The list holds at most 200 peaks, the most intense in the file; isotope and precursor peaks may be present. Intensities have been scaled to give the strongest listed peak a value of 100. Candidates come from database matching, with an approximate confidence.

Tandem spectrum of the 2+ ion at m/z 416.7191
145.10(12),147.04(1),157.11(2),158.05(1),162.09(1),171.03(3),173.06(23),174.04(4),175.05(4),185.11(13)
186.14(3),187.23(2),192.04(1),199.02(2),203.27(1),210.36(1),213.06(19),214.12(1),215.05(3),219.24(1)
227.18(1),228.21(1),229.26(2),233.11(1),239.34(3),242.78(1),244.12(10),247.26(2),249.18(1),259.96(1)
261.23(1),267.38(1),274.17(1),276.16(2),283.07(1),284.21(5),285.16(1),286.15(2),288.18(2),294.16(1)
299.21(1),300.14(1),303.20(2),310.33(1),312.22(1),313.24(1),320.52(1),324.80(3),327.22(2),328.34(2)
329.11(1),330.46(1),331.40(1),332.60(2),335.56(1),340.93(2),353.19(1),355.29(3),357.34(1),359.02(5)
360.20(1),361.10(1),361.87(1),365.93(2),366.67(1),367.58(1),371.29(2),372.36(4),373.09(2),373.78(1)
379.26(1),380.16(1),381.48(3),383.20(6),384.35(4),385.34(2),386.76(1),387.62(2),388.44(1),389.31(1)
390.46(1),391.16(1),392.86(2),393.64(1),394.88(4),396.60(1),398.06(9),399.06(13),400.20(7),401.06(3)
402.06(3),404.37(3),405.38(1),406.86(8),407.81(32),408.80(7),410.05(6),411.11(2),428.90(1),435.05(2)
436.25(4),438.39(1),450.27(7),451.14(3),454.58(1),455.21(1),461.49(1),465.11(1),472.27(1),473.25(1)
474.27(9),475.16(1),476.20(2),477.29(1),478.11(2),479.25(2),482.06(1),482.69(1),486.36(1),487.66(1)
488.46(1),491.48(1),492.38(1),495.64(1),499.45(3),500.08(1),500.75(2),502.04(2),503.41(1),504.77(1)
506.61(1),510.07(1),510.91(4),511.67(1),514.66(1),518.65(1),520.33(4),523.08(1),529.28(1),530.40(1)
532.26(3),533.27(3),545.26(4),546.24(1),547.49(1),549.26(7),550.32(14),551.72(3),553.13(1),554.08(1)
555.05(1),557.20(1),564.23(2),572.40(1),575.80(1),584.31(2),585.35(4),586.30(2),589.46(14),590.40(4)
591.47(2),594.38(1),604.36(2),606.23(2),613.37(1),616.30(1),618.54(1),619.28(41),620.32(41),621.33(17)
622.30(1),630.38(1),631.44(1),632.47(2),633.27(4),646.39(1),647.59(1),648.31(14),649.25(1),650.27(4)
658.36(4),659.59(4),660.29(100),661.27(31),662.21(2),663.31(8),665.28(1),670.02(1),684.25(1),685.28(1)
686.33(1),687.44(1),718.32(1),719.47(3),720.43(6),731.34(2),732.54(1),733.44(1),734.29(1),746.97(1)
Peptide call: TAADWLR (99%)
Modified residues: none
Elemental formula: C37H57N11O11
Intensity explained: 32%
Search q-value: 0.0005
From protein: Carboxymethylenebutenolidase homolog (KP509_22G002600, A0A8T2S4T1)
Residues: 179-185
Organism: Ceratopteris richardii
Observed mass: 831.424 Da
Order taken from the database: none
Labelled peaks: 660.29 = y5; 407.81 = precursor-H2O++; 661.27 = y5 iso1; 173.06 = b2; 589.46 = y4; 145.10 = a2; 244.12 = b3; 474.27 = y3; 590.40 = y4 iso1; 545.26 = b5; 658.36 = b6; 731.34 = y6; 475.16 = y3 iso1; 546.24 = b5 iso1; 732.54 = y6 iso1

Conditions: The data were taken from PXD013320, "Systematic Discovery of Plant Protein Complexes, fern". The sample comes from Ceratopteris richardii. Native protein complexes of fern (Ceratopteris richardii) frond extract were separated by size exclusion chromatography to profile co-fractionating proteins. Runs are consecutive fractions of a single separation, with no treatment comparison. Sample conditions: run type: fraction series; material: frond extract; extract: native extract, size exclusion chromatography. Digest: trypsin. Tandem mass spectra were obtained on Orbitrap Fusion. Fragments were measured at unit resolution, so match them within 0.5 m/z.